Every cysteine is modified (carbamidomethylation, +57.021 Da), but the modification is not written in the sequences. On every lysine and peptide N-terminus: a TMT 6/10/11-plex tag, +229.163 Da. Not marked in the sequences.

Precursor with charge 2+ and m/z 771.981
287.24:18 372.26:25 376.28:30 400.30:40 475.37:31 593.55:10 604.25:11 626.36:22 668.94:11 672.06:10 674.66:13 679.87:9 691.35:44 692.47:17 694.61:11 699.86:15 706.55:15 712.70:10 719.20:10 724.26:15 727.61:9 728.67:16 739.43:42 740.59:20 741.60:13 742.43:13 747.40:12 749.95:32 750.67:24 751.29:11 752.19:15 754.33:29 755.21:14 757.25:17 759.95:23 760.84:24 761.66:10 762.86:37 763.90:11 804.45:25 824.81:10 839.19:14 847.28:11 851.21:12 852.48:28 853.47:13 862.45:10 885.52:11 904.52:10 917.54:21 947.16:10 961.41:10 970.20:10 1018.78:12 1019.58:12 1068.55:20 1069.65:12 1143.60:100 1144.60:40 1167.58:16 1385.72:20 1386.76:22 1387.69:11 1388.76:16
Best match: GEPLIISDIK (0.99)
Mods: only the fixed ones
Elemental formula: C65[13C]8H125N13[15N]2O20
Theoretical neutral mass: 1541.9434 Da
Intensity explained: 28%
Bonds covered: 6 of 9
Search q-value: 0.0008
From protein: Glutamate receptor-interacting protein 2 (GRIP2, Q9C0E4)
Species: Homo sapiens
Order not shown by the fragments: E2-L4, D8-I9
Fragment ions:
287.24 18 b1
372.26 25 unassigned
376.28 30 y1
400.30 40 unassigned
475.37 31 unassigned
593.55 10 unassigned
604.25 11 y3
626.36 22 b4
668.94 11 unassigned
672.06 10 unassigned
674.66 13 unassigned
679.87 9 unassigned
691.35 44 y4
692.47 17 y4 iso1
694.61 11 unassigned
699.86 15 unassigned
706.55 15 unassigned
712.70 10 unassigned
719.20 10 unassigned
724.26 15 unassigned
727.61 9 unassigned
728.67 16 unassigned
739.43 42 b5
740.59 20 b5 iso1
741.60 13 unassigned
742.43 13 unassigned
747.40 12 unassigned
749.95 32 unassigned
750.67 24 unassigned
751.29 11 unassigned
752.19 15 unassigned
754.33 29 unassigned
755.21 14 unassigned
757.25 17 unassigned
759.95 23 unassigned
760.84 24 unassigned
761.66 10 unassigned
762.86 37 precursor-H2O^2+
763.90 11 unassigned
804.45 25 y5
824.81 10 unassigned
839.19 14 unassigned
847.28 11 unassigned
851.21 12 unassigned
852.48 28 b6
853.47 13 b6 iso1
862.45 10 unassigned
885.52 11 unassigned
904.52 10 unassigned
917.54 21 y6
947.16 10 unassigned
961.41 10 unassigned
970.20 10 unassigned
1018.78 12 unassigned
1019.58 12 unassigned
1068.55 20 unassigned
1069.65 12 unassigned
1143.60 100 unassigned
1144.60 40 unassigned
1167.58 16 b9
1385.72 20 unassigned
1386.76 22 unassigned
1387.69 11 unassigned
1388.76 16 unassigned

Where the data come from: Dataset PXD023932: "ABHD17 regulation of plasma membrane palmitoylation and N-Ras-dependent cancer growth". This one is from Homo sapiens. The sample: strain: OCI-AML3; material: cells. Enzyme: trypsin. Precursors were fragmented using CID. Fragment masses are of low resolution, good to about 0.5 m/z.